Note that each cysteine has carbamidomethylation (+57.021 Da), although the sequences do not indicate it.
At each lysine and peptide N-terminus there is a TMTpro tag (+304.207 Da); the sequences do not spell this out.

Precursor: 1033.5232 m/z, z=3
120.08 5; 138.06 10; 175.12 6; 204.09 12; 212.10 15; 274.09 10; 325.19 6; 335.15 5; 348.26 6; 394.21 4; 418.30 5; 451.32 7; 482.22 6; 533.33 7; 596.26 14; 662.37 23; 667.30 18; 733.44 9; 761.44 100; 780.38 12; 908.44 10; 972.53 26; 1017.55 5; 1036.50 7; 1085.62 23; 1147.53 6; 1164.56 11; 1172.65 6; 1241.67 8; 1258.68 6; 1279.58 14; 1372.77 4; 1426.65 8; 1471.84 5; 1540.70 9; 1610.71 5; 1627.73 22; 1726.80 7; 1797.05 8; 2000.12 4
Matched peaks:
175.12 y1
335.15 y2
482.22 y3
596.26 y4
667.30 y5
780.38 y6
908.44 y7
1036.50 y8
1164.56 y9
1279.58 y10
1426.65 y11
1540.70 y12
1627.73 y13
1726.80 y14
418.30 b1
533.33 b2
662.37 b3
761.44 b4
972.53 b6
1085.62 b7
1172.65 b8
1372.77 b10
1471.84 b11
1147.53 y9-17
1610.71 y13-17
1241.67 b9-18
733.44 a4
212.10 internal PN
325.19 internal PNL
120.08 imm(F)
Peptide: LDEVPNLSSLVSNFDQQQLANFCR
How sure: almost certain
Calculated monoisotopic mass: 3097.5463 Da | Precursor error: +0.5 ppm | Bond coverage: 21 of 23 | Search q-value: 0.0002 | Protein: Transient receptor potential cation channel, subfamily C, member 4 associated protein (Trpc4ap, A6KI52) | Residues: 224-247 | Protein's organism: Rattus norvegicus | Observed mass: 3097.548 Da

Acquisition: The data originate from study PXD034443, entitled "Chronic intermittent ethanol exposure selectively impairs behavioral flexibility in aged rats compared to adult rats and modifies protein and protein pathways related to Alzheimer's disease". This sample is of Rattus norvegicus origin. Proteins were proteolysed with trypsin. Instrument: Q Exactive HF.